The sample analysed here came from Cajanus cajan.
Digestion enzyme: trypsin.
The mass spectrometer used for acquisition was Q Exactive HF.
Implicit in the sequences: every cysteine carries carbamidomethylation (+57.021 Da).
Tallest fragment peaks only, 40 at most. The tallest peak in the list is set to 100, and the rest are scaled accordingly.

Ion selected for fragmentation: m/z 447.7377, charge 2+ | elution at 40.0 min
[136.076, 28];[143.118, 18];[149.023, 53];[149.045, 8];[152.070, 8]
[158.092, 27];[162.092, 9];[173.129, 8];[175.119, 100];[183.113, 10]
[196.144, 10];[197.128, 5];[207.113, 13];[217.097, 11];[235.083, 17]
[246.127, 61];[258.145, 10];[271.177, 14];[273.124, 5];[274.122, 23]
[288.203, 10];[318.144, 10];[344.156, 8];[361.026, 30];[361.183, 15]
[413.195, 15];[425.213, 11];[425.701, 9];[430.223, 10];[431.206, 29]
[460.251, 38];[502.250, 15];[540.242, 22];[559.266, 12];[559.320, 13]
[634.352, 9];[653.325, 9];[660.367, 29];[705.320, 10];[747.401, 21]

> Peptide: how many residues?
8 residues in total.

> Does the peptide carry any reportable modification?
No modification to report.

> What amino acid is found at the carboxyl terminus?
It is arginine (R).

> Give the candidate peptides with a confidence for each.
FSTVVGER
Certainty: 0.99
Close rivals: none

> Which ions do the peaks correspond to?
{"y1-NH3": 158.092, "y1": 175.119, "a2": 207.113, "b2-H2O": 217.097, "b3-H2O": 318.144, "y3-NH3": 344.156, "y3": 361.183, "y4": 460.251, "y5": 559.320, "y6": 660.367, "y7": 747.401}